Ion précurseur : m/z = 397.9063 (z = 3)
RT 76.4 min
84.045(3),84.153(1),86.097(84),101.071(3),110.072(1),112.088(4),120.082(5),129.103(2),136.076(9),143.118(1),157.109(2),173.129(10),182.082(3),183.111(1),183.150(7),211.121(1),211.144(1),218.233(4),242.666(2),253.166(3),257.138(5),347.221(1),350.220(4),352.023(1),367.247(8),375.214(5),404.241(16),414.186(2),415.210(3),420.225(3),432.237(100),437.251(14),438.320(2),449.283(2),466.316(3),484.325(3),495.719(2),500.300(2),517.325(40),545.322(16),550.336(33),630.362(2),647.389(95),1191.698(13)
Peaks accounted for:
y1 182.082
y3 437.251
y4 550.336
y5 647.389
b3 375.214
b4 432.237
b5 545.322
y3-NH3 420.225
y5-NH3 630.362
b2-NH3 211.121
b4-NH3 415.210
a3 347.221
a4 404.241
a5 517.325
prec 1191.698
int. IP-CO 183.150
int. IP 211.144
int. PIR 367.247
int. PIRV 466.316
immonium L/I 86.097
immonium R-NH3 112.088
immonium F 120.082
immonium Y 136.076
What it could be: {"RAFGIPIRVY": "very high"}
Mods: none | Chemical formula: C57H90N16O12 | Explained intensity: 89% | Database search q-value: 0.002 | Measured neutral mass: 1190.697 Da | Order not fixed by the main ion series: R1-F3, R8-V9

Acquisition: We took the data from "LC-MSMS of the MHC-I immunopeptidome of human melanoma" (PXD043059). Organism(s): Homo sapiens. Conditions of this sample: extract: MHC class I immunoprecipitated peptides. Protease: none. Acquisition instrument: orbitrap.